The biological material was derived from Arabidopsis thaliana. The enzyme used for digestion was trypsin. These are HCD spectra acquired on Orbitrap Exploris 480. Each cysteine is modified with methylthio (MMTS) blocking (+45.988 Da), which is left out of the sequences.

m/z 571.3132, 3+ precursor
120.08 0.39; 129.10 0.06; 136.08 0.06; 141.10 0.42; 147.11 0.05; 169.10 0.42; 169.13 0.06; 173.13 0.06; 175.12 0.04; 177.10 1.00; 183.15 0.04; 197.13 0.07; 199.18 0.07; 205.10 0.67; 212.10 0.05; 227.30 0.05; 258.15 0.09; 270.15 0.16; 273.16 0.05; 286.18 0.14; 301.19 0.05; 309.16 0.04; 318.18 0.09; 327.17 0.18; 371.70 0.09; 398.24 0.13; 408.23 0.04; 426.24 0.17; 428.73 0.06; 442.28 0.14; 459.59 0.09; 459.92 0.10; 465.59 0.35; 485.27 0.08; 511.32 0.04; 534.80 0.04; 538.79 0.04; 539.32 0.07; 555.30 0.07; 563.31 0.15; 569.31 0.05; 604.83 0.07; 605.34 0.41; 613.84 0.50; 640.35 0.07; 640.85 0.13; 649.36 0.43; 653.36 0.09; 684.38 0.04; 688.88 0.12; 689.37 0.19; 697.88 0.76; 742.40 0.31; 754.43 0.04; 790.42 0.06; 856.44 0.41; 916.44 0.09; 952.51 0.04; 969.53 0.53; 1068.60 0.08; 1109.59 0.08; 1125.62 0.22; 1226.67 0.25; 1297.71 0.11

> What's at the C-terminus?
A = alanine.

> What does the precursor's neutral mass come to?
By the relation M = (m/z − 1.00728) × 3, M is 1710.918 Da.

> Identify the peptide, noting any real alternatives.
* GFLPATGVLNHYRPVA: confident

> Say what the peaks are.
120.08 immonium F; 136.08 immonium Y; 141.10 internal PA-CO; 169.10 internal PA; 169.13 internal PV-CO; 177.10 a_2; 197.13 internal PV; 205.10 b_2; 258.15 internal TGV; 270.15 internal PAT; 286.18 y_3; 318.18 b_3; 327.17 internal PATG; 371.70 y_6²⁺; 426.24 internal PATGV; 428.73 y_7²⁺; 442.28 y_4; 465.59 y_13³⁺; 485.27 y_8²⁺; 534.80 y_9²⁺; 539.32 internal PATGVL; 563.31 y_10²⁺; 569.31 b_6-H2O; 604.83 y_11-H2O²⁺; 605.34 y_5; 613.84 y_11²⁺; 640.35 y_12-H2O²⁺; 640.85 y_12-NH3²⁺; 649.36 y_12²⁺; 688.88 y_13-H2O²⁺; 689.37 y_13-NH3²⁺; 697.88 y_13²⁺; 742.40 y_6; 754.43 y_14²⁺; 856.44 y_7; 952.51 y_8-NH3; 969.53 y_8; 1068.60 y_9; 1125.62 y_10; 1226.67 y_11; 1297.71 y_12